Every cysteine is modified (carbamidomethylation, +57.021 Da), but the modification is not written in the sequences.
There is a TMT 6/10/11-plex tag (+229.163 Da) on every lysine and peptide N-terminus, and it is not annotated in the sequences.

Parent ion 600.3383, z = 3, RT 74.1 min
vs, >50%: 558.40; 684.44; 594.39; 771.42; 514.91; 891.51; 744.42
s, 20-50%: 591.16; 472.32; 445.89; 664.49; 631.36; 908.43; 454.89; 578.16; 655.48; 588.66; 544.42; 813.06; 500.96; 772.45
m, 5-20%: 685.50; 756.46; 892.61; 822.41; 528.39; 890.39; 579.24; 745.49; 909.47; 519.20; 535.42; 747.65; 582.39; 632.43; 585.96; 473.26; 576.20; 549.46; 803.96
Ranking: {"SVSQIFHSPDLAIR": "99%"}
Modifications: only the fixed ones; Share of listed intensity explained: 76%; Bond coverage: 8 of 13; Species: Homo sapiens; Observed mass: 1797.993 Da; Specificity: one end was not made by the enzyme; Stretches of unproven order: S1-Q4, P9-D10, L11-A12
Peak assignments: y4 = 472.32, y6 = 684.44, y7 = 771.42, y8 = 908.43, y8²⁺ = 454.89, y9²⁺ = 528.39, b4 = 631.36, b5 = 744.42, b6 = 891.51, b7²⁺ = 514.91, b8²⁺ = 558.40, b10²⁺ = 664.49, b12²⁺ = 756.46, b13²⁺ = 813.06, b8-H2O²⁺ = 549.46, b10-H2O²⁺ = 655.48, b13-H2O²⁺ = 803.96, parent-H2O³⁺ = 594.39, y4 iso1 = 473.26, b4 iso1 = 632.43, y6 iso1 = 685.50, b5 iso1 = 745.49, y7 iso1 = 772.45, b6 iso1 = 892.61, y8 iso1 = 909.47

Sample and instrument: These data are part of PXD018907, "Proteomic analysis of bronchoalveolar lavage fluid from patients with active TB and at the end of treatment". The analysed material came from Homo sapiens. Experimental condition: material: bronchoalveolar lavage fluid supernatant; mixed groups: active TB pretreatment and end of treatment in one TMT set; extract: albumin and IgG depleted, C18 StageTip fractionated peptides; fraction: fraction 7. Proteolysis was carried out with trypsin. Acquisition details: instrument Orbitrap Fusion Lumos, fragmentation CID. Expect fragment mass errors of up to 0.5 m/z.